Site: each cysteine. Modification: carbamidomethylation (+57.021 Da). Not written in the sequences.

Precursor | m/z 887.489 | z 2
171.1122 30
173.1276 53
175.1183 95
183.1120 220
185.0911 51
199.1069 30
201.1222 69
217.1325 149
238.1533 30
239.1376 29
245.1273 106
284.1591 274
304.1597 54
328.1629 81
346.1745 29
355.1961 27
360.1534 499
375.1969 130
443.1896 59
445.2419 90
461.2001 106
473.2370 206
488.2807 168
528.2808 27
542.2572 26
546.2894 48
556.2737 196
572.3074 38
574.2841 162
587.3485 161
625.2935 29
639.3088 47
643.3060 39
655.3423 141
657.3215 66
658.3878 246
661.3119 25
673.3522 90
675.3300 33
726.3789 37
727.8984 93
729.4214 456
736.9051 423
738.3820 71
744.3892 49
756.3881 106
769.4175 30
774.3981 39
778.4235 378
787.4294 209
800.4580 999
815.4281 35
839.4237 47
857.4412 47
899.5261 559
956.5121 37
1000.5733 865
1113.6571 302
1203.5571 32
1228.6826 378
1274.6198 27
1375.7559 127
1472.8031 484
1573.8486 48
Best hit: VTTPFDLTVAAAVLAER [99%]
Chemical formula: C80H132N20O25
Backbone bonds with an ion: 15 of 16
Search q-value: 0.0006
Residues whose order the peaks leave open: V1-T2
Fragment matches: 171.11 -> int VA; 173.13 -> a2; 175.12 -> y1; 183.11 -> b2-H2O; 199.11 -> int TP; 201.12 -> b2; 217.13 -> int PF-CO; 245.13 -> int PF; 284.16 -> b3-H2O; 304.16 -> y2; 328.16 -> int TPF-H2O; 346.17 -> int TPF; 360.15 -> int PFD; 375.20 -> y3; 461.20 -> int TPFD; 473.24 -> int PFDL; 488.28 -> y4; 528.28 -> b5-H2O; 546.29 -> b5; 574.28 -> int PFDLT; 587.35 -> y5; 643.31 -> b6-H2O; 658.39 -> y6; 661.31 -> b6; 673.35 -> int PFDLTV; 727.90 -> y14-H2O++; 729.42 -> y7; 736.91 -> y14++; 756.39 -> b7-H2O; 774.40 -> b7; 778.42 -> y15-H2O++; 787.43 -> y15++; 800.46 -> y8; 857.44 -> b8-H2O; 899.53 -> y9; 956.51 -> b9-H2O; 1000.57 -> y10; 1113.66 -> y11; 1228.68 -> y12; 1375.76 -> y13; 1472.80 -> y14; 1573.85 -> y15

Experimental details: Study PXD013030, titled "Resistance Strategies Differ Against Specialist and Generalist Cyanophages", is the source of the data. Sample details: organism: Synechococcus; treatment: cyanophage infection. Proteins were cut into peptides with trypsin. Note that the data were acquired on Q Exactive with HCD fragmentation.